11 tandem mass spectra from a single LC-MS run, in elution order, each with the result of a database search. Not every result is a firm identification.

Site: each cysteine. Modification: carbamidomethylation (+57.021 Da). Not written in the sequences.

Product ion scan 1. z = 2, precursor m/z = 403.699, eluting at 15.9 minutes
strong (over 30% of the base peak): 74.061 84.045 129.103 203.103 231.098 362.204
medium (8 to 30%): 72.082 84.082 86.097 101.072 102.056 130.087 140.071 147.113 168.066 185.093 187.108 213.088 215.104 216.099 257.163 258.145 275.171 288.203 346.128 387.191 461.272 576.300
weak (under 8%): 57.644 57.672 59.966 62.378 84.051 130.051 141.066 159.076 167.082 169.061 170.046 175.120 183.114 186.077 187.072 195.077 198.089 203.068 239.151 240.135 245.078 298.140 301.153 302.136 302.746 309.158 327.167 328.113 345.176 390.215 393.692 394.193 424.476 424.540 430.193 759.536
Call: TEDVSQK, 0.99
Calculated monoisotopic mass: 805.3818 Da; Backbone bonds with an ion: 5 of 6; Source protein: Holocytochrome c-type synthase (Cchl, Q9VD55)
Explained peaks:
| m/z | ion |
|---|---|
| 72.082 | imm. V |
| 74.061 | a1 |
| 84.045 | imm. E-H2O |
| 84.082 | imm. K-NH3 |
| 101.072 | imm. Q |
| 102.056 | imm. E |
| 129.103 | y1-H2O |
| 130.087 | y1-NH3 |
| 147.113 | y1 |
| 187.108 | internal VS |
| 198.089 | internal SQ-H2O |
| 203.103 | a2 |
| 213.088 | b2-H2O |
| 215.104 | internal DV |
| 216.099 | internal SQ |
| 231.098 | b2 |
| 245.078 | internal ED |
| 257.163 | y2-H2O |
| 258.145 | y2-NH3 |
| 275.171 | y2 |
| 302.136 | internal DVS |
| 328.113 | b3-H2O |
| 345.176 | y3-NH3 |
| 346.128 | b3 |
| 362.204 | y3 |
| 430.193 | internal DVSQ |
| 461.272 | y4 |
| 576.300 | y5 |

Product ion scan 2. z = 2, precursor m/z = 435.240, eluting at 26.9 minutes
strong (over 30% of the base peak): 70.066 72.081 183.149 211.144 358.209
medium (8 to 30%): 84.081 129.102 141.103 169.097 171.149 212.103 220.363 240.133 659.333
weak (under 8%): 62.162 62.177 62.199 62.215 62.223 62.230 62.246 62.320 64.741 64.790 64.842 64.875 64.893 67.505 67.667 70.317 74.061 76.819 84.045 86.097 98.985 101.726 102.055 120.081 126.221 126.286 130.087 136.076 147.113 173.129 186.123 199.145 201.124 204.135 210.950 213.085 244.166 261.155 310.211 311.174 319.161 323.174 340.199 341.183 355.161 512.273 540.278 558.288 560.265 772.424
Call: PLVSDPNK, 0.80
Explained peaks:
| m/z | ion |
|---|---|
| 70.066 | imm. P |
| 72.081 | imm. V |
| 84.081 | imm. K-NH3 |
| 86.097 | imm. L/I |
| 129.102 | y1-H2O |
| 130.087 | y1-NH3 |
| 147.113 | y1 |
| 183.149 | a2 |
| 211.144 | b2 |
| 212.103 | internal PN |
| 213.085 | internal DP |
| 261.155 | y2 |
| 310.211 | b3 |
| 340.199 | y3-H2O |
| 341.183 | y3-NH3 |
| 358.209 | y3 |
| 512.273 | b5 |
| 560.265 | y5 |
| 659.333 | y6 |
| 772.424 | y7 |

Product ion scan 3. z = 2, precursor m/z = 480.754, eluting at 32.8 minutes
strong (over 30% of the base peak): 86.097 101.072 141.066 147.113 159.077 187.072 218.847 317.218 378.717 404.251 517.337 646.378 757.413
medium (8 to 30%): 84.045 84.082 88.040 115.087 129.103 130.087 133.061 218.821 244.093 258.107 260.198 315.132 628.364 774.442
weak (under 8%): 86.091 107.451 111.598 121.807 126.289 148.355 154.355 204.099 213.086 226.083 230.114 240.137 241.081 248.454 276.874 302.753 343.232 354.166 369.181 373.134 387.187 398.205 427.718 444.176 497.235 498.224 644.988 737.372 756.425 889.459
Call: ADQEISGLK, 0.99
Calculated monoisotopic mass: 959.4924 Da; Backbone bonds with an ion: 8 of 8
Explained peaks:
| m/z | ion |
|---|---|
| 84.045 | imm. E-H2O |
| 84.082 | imm. K-NH3 |
| 86.097 | imm. L/I |
| 88.040 | imm. D |
| 101.072 | imm. Q |
| 129.103 | y1-H2O |
| 130.087 | y1-NH3 |
| 147.113 | y1 |
| 159.077 | a2 |
| 187.072 | b2 |
| 230.114 | internal QE-CO |
| 244.093 | internal DQ |
| 258.107 | internal QE |
| 260.198 | y2 |
| 315.132 | b3 |
| 317.218 | y3 |
| 373.134 | internal DQE |
| 378.717 | y7-H2O²⁺ |
| 387.187 | internal EISG |
| 404.251 | y4 |
| 444.176 | b4 |
| 517.337 | y5 |
| 628.364 | y6-H2O |
| 646.378 | y6 |
| 756.425 | y7-H2O |
| 757.413 | y7-NH3 |
| 774.442 | y7 |
| 889.459 | y8 |

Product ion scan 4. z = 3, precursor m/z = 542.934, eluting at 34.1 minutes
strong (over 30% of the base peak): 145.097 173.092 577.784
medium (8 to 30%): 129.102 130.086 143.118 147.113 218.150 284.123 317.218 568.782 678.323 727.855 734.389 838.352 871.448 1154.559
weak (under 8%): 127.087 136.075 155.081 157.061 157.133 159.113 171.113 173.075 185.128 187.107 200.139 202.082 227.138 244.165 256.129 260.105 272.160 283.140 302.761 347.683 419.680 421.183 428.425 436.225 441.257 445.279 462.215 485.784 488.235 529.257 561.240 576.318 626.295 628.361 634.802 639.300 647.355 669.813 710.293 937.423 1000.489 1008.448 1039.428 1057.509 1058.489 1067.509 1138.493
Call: TAVSNPGEHSAMQVAK, 0.99
Calculated monoisotopic mass: 1625.7832 Da; Backbone bonds with an ion: 14 of 15; Source protein: Small ribosomal subunit protein mS29 (mRpS29, Q9W253)
Explained peaks:
| m/z | ion |
|---|---|
| 129.102 | y1-H2O |
| 130.086 | y1-NH3 |
| 143.118 | internal AV-CO |
| 145.097 | a2 |
| 147.113 | y1 |
| 155.081 | b2-H2O |
| 159.113 | y3²⁺ |
| 171.113 | internal AV |
| 173.092 | b2 |
| 187.107 | internal VS |
| 200.139 | y2-H2O |
| 202.082 | internal SN |
| 218.150 | y2 |
| 244.165 | a3 |
| 260.105 | internal MQ |
| 272.160 | b3 |
| 284.123 | internal PGE |
| 317.218 | y3 |
| 421.183 | internal PGEH |
| 436.225 | y8²⁺ |
| 445.279 | y4 |
| 529.257 | y10²⁺ |
| 568.782 | y11-H2O²⁺ |
| 576.318 | y5 |
| 577.784 | y11²⁺ |
| 626.295 | y12-NH3²⁺ |
| 634.802 | y12²⁺ |
| 647.355 | y6 |
| 669.813 | y13-NH3²⁺ |
| 678.323 | y13²⁺ |
| 727.855 | y14²⁺ |
| 734.389 | y7 |
| 871.448 | y8 |
| 1000.489 | y9 |
| 1057.509 | y10 |
| 1154.559 | y11 |

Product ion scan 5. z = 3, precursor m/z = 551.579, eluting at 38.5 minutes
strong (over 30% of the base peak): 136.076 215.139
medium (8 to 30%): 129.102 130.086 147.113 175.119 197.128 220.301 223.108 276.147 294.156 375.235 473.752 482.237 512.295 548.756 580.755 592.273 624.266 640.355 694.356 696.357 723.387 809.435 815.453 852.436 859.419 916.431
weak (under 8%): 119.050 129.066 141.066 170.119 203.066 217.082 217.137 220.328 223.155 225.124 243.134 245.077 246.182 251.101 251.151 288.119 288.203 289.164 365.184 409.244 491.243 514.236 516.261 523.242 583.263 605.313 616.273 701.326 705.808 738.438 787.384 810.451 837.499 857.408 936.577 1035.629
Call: ELYSDEEM[Oxidation]QHSLR, 0.99
Calculated monoisotopic mass: 1651.7148 Da; Backbone bonds with an ion: 11 of 12; Source protein: Ryanodine receptor (RyR, Q24498)
Explained peaks:
| m/z | ion |
|---|---|
| 136.076 | imm. Y |
| 175.119 | y1 |
| 203.066 | internal SD |
| 215.139 | a2 |
| 217.082 | internal DE-CO |
| 223.108 | internal YS-CO |
| 225.124 | b2-H2O |
| 243.134 | b2 |
| 245.077 | internal DE |
| 251.101 | internal YS |
| 288.203 | y2 |
| 375.235 | y3 |
| 491.243 | y8-CH4SO²⁺ |
| 512.295 | y4 |
| 514.236 | y8-H2O²⁺ |
| 523.242 | y8²⁺ |
| 548.756 | y9-CH4SO²⁺ |
| 580.755 | y9²⁺ |
| 592.273 | y10-CH4SO²⁺ |
| 624.266 | y10²⁺ |
| 640.355 | y5 |
| 705.808 | y11²⁺ |
| 723.387 | y6-CH4SO |
| 787.384 | y6 |
| 852.436 | y7-CH4SO |
| 916.431 | y7 |

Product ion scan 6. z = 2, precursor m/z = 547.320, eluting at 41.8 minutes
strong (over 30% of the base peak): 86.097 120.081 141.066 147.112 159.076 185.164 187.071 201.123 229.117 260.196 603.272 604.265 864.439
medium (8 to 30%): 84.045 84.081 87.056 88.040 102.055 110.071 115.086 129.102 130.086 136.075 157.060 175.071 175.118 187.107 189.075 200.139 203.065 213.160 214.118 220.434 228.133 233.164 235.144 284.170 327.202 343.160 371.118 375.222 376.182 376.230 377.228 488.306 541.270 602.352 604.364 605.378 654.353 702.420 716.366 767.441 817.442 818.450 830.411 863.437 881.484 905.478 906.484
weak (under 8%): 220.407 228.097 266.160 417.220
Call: LVNLLAGEHK, 0.99
Calculated monoisotopic mass: 1092.6291 Da; Backbone bonds with an ion: 6 of 9
Explained peaks:
| m/z | ion |
|---|---|
| 84.045 | imm. E-H2O |
| 84.081 | imm. K-NH3 |
| 86.097 | imm. L/I |
| 87.056 | imm. N |
| 102.055 | imm. E |
| 110.071 | imm. H |
| 129.102 | y1-H2O |
| 130.086 | y1-NH3 |
| 147.112 | y1 |
| 185.164 | a2 |
| 213.160 | b2 |
| 266.160 | y2-H2O |
| 284.170 | y2 |
| 327.202 | b3 |
| 375.222 | y7-H2O²⁺ |
| 541.270 | y5 |
| 654.353 | y6 |
| 767.441 | y7 |
| 881.484 | y8 |

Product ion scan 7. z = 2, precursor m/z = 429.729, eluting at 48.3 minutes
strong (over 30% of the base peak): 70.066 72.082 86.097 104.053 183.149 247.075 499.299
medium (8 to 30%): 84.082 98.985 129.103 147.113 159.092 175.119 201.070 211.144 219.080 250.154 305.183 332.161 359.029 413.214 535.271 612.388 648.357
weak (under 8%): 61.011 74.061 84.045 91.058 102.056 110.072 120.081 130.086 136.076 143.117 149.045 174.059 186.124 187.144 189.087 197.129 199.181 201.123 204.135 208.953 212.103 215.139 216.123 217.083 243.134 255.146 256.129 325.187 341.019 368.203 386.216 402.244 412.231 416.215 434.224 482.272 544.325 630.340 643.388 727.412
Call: MDLPNLR, 0.99
Calculated monoisotopic mass: 857.4429 Da; Backbone bonds with an ion: 5 of 6; Source protein: Large ribosomal subunit protein mL45 (mRpL45, Q9VCX3)
Explained peaks:
| m/z | ion |
|---|---|
| 70.066 | imm. P |
| 86.097 | imm. L/I |
| 104.053 | imm. M |
| 175.119 | y1 |
| 183.149 | internal LP-CO |
| 211.144 | internal LP |
| 212.103 | internal PN |
| 219.080 | a2 |
| 247.075 | b2 |
| 250.154 | y4²⁺ |
| 325.187 | internal LPN |
| 332.161 | a3 |
| 402.244 | y3 |
| 482.272 | y4-NH3 |
| 499.299 | y4 |
| 612.388 | y5 |
| 727.412 | y6 |

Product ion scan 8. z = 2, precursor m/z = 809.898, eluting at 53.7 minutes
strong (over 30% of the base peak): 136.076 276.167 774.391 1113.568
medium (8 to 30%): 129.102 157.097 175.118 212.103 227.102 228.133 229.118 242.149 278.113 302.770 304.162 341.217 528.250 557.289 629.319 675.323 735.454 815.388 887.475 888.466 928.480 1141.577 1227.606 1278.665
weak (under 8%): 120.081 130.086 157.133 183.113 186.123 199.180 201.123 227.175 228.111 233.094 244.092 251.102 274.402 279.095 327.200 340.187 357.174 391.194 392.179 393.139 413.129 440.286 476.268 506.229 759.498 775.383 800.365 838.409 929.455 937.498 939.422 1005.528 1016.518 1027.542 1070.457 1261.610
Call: IDYNPEIVFHDTR, 0.99
Calculated monoisotopic mass: 1617.7787 Da; Backbone bonds with an ion: 11 of 12
Explained peaks:
| m/z | ion |
|---|---|
| 120.081 | imm. F |
| 136.076 | imm. Y |
| 175.118 | y1 |
| 201.123 | a2 |
| 212.103 | internal NP |
| 227.102 | internal PE |
| 229.118 | b2 |
| 251.102 | internal DY-CO |
| 276.167 | y2 |
| 278.113 | internal YN |
| 279.095 | internal DY |
| 340.187 | internal PEI |
| 391.194 | y3 |
| 392.179 | b3 |
| 393.139 | internal DYN |
| 506.229 | b4 |
| 528.250 | y4 |
| 557.289 | y9²⁺ |
| 675.323 | y5 |
| 774.391 | y6 |
| 887.475 | y7 |
| 1016.518 | y8 |
| 1113.568 | y9 |
| 1227.606 | y10 |

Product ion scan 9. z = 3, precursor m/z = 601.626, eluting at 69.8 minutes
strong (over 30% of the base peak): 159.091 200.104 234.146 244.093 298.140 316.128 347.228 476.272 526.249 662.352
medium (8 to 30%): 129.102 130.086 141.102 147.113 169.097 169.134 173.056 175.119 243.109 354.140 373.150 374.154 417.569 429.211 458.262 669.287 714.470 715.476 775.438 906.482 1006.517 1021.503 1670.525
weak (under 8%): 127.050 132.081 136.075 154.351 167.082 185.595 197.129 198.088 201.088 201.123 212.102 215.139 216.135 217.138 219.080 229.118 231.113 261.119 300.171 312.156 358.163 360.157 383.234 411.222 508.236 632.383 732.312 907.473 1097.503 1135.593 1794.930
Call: GDAQPAEIDMLWEISK, 0.99
Calculated monoisotopic mass: 1801.8557 Da; Backbone bonds with an ion: 11 of 15; Source protein: NADH dehydrogenase [ubiquinone] flavoprotein 1, mitochondrial (ND-51, Q9VMI3)
Explained peaks:
| m/z | ion |
|---|---|
| 129.102 | y1-H2O |
| 130.086 | y1-NH3 |
| 147.113 | y1 |
| 159.091 | imm. W |
| 173.056 | b2 |
| 216.135 | y2-H2O |
| 234.146 | y2 |
| 244.093 | b3 |
| 298.140 | internal PAE |
| 347.228 | y3 |
| 354.140 | b4-H2O |
| 358.163 | internal EID |
| 360.157 | internal IDM |
| 411.222 | internal PAEI |
| 429.211 | internal LWE |
| 458.262 | y4-H2O |
| 476.272 | y4 |
| 526.249 | internal PAEID |
| 662.352 | y5 |
| 669.287 | b7 |
| 775.438 | y6 |
| 906.482 | y7 |
| 1021.503 | y8 |

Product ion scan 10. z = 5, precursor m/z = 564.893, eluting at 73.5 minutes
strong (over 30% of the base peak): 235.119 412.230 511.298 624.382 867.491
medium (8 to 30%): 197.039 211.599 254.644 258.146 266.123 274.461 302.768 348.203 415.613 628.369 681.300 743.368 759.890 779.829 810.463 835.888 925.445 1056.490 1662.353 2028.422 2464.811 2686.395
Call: GIPHIYEGDLMKEDELLGWLVHQK, 0.60
Explained peaks:
| m/z | ion |
|---|---|
| 258.146 | y2-NH3 |
| 348.203 | internal IPH |
| 412.230 | y3 |
| 511.298 | y4 |
| 624.382 | y5 |
| 810.463 | y6 |
| 867.491 | y7 |

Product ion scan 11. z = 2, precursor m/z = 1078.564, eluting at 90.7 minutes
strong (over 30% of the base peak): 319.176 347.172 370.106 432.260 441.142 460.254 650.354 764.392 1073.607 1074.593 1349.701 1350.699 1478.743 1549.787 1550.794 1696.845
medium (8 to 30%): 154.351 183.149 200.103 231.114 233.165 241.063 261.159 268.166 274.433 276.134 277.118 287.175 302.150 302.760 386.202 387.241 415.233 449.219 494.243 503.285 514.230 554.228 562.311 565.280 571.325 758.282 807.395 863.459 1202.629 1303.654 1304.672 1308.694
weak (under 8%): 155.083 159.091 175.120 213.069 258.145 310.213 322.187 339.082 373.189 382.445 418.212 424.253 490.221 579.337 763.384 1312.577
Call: AGAFIFAEFEPIVNFVEQK, 0.90
Calculated monoisotopic mass: 2155.0990 Da; Backbone bonds with an ion: 12 of 18; Source protein: LD33138p (Mtx2, Q9VW58)
Explained peaks:
| m/z | ion |
|---|---|
| 200.103 | b3 |
| 233.165 | internal FI-CO |
| 258.145 | y2-NH3 |
| 261.159 | internal FI |
| 276.134 | internal GAF |
| 277.118 | internal EF |
| 310.213 | internal PIV |
| 319.176 | a4 |
| 347.172 | b4 |
| 386.202 | y3-H2O |
| 424.253 | internal PIVN |
| 432.260 | a5 |
| 460.254 | b5 |
| 503.285 | y4 |
| 571.325 | internal PIVNF |
| 650.354 | y5 |
| 764.392 | y6 |
| 807.395 | b8 |
| 863.459 | y7 |
| 1073.607 | y9 |
| 1202.629 | y10 |
| 1349.701 | y11 |
| 1350.699 | y11 13C |
| 1478.743 | y12 |
| 1549.787 | y13 |
| 1550.794 | y13 13C |
| 1696.845 | y14 |

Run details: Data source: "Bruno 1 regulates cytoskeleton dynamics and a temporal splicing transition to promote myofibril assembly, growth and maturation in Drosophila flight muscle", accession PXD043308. Derived from Drosophila melanogaster. The study examines how the CELF family RNA-binding protein Bruno 1 (Bru1) controls myofibril assembly, growth and maturation and a developmental splicing transition in Drosophila indirect flight muscle. Whole-proteome label-free mass spectrometry compared control (w1118) and bru1 mutant (bru1M2) flight muscle at 72 h after puparium formation and in 1-day adults, with 4 biological replicates per genotype, alongside mRNA-Seq. Sample conditions: material: flight muscle. Proteolysis was carried out with trypsin. Acquisition details: instrument Q Exactive HF, fragmentation HCD.